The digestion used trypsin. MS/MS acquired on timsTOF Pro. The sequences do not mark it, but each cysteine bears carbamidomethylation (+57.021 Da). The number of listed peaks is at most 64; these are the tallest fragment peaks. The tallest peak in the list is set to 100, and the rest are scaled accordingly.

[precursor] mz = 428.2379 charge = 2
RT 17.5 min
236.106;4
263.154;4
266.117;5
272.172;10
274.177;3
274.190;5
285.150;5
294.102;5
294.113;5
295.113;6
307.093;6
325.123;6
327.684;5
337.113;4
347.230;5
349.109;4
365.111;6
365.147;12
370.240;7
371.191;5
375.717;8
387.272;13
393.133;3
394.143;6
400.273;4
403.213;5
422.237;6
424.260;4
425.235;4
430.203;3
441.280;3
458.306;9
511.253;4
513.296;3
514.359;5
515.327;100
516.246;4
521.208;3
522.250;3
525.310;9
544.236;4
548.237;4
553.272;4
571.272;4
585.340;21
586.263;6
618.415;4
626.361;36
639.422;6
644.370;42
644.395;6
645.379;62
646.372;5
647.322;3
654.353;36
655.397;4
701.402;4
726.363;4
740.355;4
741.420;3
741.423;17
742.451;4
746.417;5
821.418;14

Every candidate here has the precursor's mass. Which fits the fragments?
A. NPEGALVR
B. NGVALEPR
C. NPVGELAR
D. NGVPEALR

(A)
Tally of matched b and y ions: 6 for A, 3 for B, 2 for C and 2 for D.

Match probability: 0.99
Explained peaks: 274.19 y_2+; 387.27 y_3+; 458.31 y_4+; 515.33 y_5+; 644.37 y_6+; 741.42 y_7+; 370.24 y_3-NH3+; 441.28 y_4-NH3+; 626.36 y_6-H2O+; 371.19 internal EGAL